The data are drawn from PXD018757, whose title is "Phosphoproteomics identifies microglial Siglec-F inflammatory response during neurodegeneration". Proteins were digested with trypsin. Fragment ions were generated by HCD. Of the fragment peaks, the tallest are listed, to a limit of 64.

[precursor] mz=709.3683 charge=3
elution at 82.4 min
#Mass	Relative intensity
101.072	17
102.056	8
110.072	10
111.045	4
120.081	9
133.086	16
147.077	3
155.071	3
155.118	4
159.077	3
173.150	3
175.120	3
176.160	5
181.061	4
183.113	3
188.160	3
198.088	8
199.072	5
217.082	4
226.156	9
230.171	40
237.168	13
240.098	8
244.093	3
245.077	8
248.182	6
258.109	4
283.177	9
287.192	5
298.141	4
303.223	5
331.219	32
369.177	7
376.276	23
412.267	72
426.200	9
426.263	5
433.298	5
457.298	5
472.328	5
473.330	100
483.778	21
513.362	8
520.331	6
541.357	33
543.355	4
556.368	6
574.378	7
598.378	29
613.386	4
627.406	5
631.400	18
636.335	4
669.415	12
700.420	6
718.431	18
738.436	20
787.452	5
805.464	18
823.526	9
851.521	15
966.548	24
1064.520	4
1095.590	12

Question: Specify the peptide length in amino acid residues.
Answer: Residue count: 16.

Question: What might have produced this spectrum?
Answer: [TMT6plex]-TPLGAS[Phospho]LDEQSSGTPK[TMT6plex]
P(correct): 0.99
Other possibilities: none

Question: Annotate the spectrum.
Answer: imm. Q 101.072; imm. E 102.056; int(GT) 159.077; int(DE-28) 217.082; tag ion 230.171; y(2)(2+) 237.168; int(EQ-18) 240.098; int(DE) 245.077; int(EQ) 258.109; a(1) 303.223; b(1) 331.219; y(1) 376.276; y(2) 473.330; a(3) 513.362; b(3) 541.357; y(3)-18 556.368; y(3) 574.378; b(4) 598.378; y(4)-18 613.386; y(4) 631.400; b(5) 669.415; y(5)-18 700.420; y(5) 718.431; b(6)-98 738.436; y(6)-18 787.452; y(6) 805.464; b(7)-98 851.521; b(8)-98 966.548; b(8) 1064.520; b(9)-98 1095.590

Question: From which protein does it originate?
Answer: Protein ITPRID2 (Itprid2, Q922B9), residues 85 to 100.

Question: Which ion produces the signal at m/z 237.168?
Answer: The peak at m/z 237.168 is the ion y(2)(2+), which here means the last 2 residues (PK), charge 2+.

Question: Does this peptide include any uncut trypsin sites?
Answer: None present.